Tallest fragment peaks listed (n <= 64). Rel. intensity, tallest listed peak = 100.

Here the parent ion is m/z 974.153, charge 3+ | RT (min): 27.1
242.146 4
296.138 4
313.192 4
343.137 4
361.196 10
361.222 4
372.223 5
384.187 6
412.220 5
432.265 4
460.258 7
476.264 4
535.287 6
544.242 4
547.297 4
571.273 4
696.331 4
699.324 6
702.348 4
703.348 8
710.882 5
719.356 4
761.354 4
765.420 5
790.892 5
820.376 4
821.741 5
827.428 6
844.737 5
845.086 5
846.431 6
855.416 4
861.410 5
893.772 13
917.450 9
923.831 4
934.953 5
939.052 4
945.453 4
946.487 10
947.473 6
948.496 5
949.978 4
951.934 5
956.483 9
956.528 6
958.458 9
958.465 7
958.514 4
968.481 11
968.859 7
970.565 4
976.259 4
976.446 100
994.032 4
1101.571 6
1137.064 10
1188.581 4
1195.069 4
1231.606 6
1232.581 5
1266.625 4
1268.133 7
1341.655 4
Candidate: AVAFASTAESDKQLVFENPKHDYPQK
Match probability: 0.90
Calculated monoisotopic mass: 2919.4403 Da
Matched intensity: 16%
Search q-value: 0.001
Residues the ladder does not order: A1-A3, A8-D22, P24-K26
Fragment annotation: 372.223 [y3], 535.287 [y4], 1137.064 [y19++], 1266.625 [y22++], 893.772 [y23+++], 242.146 [b3], 460.258 [b5], 547.297 [b6], 917.450 [b10-H2O], 968.481 [parent-NH3+++]

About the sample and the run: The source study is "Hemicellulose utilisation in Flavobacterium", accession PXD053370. The specimen is from Flavobacterium sp. F52. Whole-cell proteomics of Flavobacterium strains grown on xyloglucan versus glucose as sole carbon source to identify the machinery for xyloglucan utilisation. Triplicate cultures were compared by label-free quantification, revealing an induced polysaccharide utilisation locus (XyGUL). Sample conditions: strain: DSM2064 (UW101); material: whole cells; medium: minimal A medium with glucose. The proteins were cleaved with trypsin. Which instrument? Orbitrap Fusion.